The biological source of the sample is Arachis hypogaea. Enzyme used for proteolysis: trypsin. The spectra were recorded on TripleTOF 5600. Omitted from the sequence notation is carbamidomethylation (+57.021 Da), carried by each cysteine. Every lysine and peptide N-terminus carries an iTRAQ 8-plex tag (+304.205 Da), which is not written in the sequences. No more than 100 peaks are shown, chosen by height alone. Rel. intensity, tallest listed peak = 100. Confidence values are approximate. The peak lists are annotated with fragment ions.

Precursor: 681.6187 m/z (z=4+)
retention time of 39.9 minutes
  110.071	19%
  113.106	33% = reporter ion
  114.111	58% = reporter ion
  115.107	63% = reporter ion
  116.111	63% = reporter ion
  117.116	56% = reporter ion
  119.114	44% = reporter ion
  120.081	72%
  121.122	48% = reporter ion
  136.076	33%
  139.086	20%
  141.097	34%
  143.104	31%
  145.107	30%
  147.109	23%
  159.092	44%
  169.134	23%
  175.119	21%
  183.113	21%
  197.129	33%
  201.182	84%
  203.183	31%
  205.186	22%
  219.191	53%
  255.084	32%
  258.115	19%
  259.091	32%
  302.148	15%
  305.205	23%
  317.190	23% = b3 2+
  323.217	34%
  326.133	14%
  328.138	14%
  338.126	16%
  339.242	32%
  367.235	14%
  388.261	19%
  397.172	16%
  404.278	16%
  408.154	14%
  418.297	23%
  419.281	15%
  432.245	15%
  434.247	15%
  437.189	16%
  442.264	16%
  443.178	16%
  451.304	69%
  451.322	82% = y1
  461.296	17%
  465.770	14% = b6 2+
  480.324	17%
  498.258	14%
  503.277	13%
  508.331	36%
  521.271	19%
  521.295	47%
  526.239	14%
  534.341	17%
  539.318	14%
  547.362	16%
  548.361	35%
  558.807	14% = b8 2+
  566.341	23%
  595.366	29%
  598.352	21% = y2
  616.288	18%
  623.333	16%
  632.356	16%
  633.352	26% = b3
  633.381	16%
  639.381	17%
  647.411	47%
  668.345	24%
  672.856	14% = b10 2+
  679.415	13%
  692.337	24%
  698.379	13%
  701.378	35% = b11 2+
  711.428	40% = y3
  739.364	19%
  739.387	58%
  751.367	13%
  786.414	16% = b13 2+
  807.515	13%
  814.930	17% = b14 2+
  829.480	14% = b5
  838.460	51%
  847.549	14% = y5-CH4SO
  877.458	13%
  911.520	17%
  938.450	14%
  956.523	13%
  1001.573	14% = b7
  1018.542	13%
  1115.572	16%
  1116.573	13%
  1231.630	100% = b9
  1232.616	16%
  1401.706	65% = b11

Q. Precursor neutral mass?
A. The m/z less the proton mass (1.00728), all multiplied by 4, is 2722.446 Da.

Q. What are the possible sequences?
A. RGDPVTADDLGLGGALTVLM[Oxidation]K
Match probability: 99%

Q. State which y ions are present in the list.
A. y1, y2 and y3.

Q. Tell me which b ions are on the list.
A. b3, b5, b6, b7, b8, b9, b10, b11, b13 and b14.

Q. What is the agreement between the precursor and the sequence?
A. Since the calculated m/z is 681.6360, the error works out to -25.4 ppm.

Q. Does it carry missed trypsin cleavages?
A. Uncut after R1; total 1.